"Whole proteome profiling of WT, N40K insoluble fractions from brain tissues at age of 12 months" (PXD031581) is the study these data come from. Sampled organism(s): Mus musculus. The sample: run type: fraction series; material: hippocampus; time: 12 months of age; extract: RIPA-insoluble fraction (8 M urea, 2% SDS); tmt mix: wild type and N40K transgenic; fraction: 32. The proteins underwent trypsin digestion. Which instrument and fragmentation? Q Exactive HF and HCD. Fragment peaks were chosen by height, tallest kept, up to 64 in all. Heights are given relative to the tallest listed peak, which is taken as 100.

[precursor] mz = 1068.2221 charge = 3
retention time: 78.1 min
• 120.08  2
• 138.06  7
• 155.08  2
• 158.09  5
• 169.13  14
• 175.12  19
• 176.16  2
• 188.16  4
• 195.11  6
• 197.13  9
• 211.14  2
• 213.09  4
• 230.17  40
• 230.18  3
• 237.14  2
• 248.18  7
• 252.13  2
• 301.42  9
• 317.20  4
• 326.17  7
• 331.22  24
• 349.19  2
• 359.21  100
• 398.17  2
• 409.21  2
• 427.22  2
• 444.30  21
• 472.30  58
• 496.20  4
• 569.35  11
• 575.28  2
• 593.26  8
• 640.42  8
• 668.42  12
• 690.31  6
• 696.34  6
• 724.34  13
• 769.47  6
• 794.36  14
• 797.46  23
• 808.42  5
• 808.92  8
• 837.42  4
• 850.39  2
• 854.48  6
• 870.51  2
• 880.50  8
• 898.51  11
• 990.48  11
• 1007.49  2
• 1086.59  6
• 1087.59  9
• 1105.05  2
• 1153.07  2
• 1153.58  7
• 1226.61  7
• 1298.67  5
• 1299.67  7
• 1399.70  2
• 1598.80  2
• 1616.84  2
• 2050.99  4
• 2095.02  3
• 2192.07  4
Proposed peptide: [TMT6plex]-ELPVETPPPGPEDSLATPRPVPGAC[Carbamidomethyl]FSR, probability 0.90
Mods: a TMT 6/10/11-plex tag on the N-terminus and carbamidomethylation on C25; Elemental formula: C139[13C]4H225N36[15N]O44S; Theoretical neutral mass: 3201.6331 Da; Matched intensity: 77%; Backbone bonds with an ion: 11 of 27; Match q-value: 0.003; Protein: Protein adenylyltransferase SelO, mitochondrial (Selenoo, Q9DBC0); Position in protein: 58-85; Residues whose order the peaks leave open: G10-D13, S14-R19, P20-V21, P22-S27
Annotation:
- Imm-F, 120.08
- internal PG, 155.08
- y1-NH3, 158.09
- internal PV-CO, 169.13
- y1, 175.12
- internal PP, 195.11
- internal PV, 197.13
- internal LP, 211.14
- whole tag, 230.17
- internal PPG, 252.13
- internal PVE, 326.17
- a1, 331.22
- internal PPPG, 349.19
- b1, 359.21
- internal PVET, 427.22
- a2, 444.30
- b2, 472.30
- internal PGPED, 496.20
- b3, 569.35
- internal PPPGPE, 575.28
- internal PPGPED, 593.26
- a4, 640.42
- b4, 668.42
- a5, 769.47
- y7, 794.36
- b5, 797.46
- y15++, 808.42
- y15++ isotope, 808.92
- a6, 870.51
- b6-H2O, 880.50
- b6, 898.51
- y9, 990.48
- y19++, 1007.49
- y22++, 1153.07
- y11-NH3, 1226.61
- y15-NH3, 1598.80